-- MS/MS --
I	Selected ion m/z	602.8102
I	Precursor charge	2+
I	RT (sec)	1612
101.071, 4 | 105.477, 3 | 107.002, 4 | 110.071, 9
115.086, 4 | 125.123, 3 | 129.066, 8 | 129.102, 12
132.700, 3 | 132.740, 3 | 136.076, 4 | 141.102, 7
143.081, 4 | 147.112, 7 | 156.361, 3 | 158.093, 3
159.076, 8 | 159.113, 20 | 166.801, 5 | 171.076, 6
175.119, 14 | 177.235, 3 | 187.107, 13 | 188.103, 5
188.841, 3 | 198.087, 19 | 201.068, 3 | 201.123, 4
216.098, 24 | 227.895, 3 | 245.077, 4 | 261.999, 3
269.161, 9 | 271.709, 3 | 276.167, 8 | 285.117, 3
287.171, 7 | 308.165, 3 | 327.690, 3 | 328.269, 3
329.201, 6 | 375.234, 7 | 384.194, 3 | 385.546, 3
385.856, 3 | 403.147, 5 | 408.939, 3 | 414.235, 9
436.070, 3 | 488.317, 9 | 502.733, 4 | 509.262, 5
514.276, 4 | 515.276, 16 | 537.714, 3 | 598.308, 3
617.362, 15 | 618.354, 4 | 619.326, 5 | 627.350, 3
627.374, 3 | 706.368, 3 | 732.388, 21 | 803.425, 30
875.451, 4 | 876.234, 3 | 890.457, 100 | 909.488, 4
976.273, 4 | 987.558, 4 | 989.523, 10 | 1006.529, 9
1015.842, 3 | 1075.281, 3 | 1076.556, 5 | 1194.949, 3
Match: AGSVSADELVTR (99%)
Modifications: none | Mass error: -3.1 ppm | Explained intensity: 58% | Organism: Homo sapiens | Neutral mass: 1203.606 Da
Assigned peaks: 890.457 = y8; 803.425 = y7; 216.098 = b3; 732.388 = y6; 159.113 = int SV-CO; 198.087 = b3-H2O; 617.362 = y5; 175.119 = y1; 187.107 = int SV; 989.523 = y9; 488.317 = y4; 129.066 = b2; 276.167 = y2; 159.076 = int SA; 375.234 = y3; 188.103 = a3; 1076.556 = y10; 403.147 = int SADE; 245.077 = int DE; 101.071 = a2; 201.123 = int VT; 158.093 = y1-NH3

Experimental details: Source organism: Homo sapiens. Sample details: clinical group: histologically normal; time: adult; material: liver; extract: SDS-PAGE gel protein fractionation; method: gel fractionation, LTQ Orbitrap Velos; fraction: 25. Fragmentation by HCD.